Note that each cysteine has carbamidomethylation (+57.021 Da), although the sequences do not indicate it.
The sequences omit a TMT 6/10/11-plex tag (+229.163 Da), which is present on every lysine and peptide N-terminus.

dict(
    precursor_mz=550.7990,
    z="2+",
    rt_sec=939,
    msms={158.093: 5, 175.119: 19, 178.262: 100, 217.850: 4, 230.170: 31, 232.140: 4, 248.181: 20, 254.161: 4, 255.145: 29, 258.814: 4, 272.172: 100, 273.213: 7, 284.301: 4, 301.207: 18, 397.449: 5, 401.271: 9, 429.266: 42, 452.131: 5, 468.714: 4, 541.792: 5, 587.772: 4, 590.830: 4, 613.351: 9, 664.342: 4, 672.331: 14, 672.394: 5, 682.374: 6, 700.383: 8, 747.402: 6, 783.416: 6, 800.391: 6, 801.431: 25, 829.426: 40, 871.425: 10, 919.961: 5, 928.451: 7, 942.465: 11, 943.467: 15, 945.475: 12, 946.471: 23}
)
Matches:
1. AQPSSEPR (prob. 0.99)
Mass error: +0.9 ppm
Intensity explained: 59%
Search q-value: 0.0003
Order not fixed by the main ion series: P3-S4
Peak assignments: 272.172 (y2), 429.266 (b2), 829.426 (b6), 230.170 (tag ion), 255.145 (y2-17), 801.431 (a6), 175.119 (y1), 301.207 (b1), 672.331 (y6), 613.351 (b4), 401.271 (a2), 700.383 (b5), 273.213 (a1), 800.391 (y7), 682.374 (b5-18), 158.093 (y1-17), 541.792 (precursor-18^2), 254.161 (y2-18)

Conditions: The sample derives from Cricetulus griseus. The sample: tmt channels: CHO-K1-IgG cells, CHL-YN-IgG cells, lung tissue (triplicates); fraction: 12. The sample was digested using trypsin. Measured on Orbitrap Fusion Lumos (HCD).